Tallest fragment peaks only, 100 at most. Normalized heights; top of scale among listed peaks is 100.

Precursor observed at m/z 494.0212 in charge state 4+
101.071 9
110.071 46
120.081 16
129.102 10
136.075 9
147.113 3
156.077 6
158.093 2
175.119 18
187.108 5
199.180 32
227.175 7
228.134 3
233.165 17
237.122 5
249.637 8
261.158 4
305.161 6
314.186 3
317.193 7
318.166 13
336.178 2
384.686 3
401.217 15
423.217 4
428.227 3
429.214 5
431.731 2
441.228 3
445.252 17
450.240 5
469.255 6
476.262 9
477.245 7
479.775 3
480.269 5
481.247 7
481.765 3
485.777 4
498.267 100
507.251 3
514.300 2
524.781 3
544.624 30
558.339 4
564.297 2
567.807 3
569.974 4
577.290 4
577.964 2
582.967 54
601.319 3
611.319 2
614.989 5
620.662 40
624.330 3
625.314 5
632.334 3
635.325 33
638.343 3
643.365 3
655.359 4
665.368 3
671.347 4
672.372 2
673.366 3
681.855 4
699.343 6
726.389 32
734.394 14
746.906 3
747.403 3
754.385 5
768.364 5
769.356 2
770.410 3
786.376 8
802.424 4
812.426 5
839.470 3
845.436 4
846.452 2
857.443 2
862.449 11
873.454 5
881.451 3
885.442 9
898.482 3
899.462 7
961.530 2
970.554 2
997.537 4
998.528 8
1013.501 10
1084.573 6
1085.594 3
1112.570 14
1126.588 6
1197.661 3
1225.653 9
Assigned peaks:
mz,ion
101.071,Q immonium
110.071,H immonium
158.093,y1-NH3
175.119,y1
187.108,internal SV
199.180,a2
227.175,b2
228.134,internal NL
249.637,y4++
318.166,y5++
401.217,y3
423.217,y7-NH3++
431.731,y7++
498.267,y4
524.781,y9++
544.624,y14+++
582.967,y15+++
620.662,y16+++
635.325,y5
638.343,y11++
734.394,y6
812.426,b7
862.449,y7
Match: ILDARENLSVQVHPPER (prob. 0.99)
Calculated monoisotopic mass: 1972.0490 Da; Organism: Akkermansia muciniphila; Residues the ladder does not order: A4-E6, S9-V10, P15-E16

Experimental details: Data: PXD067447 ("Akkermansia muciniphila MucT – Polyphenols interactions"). The sample material stems from Akkermansia muciniphila ATCC BAA-835. Recorded for this sample: strain: MucT (ATCC BAA-835); material: cells; medium: basal medium; treatment: vehicle control; time: 21 h. Protease for the digest: trypsin. Which instrument and fragmentation? Orbitrap Exploris 480 and HCD.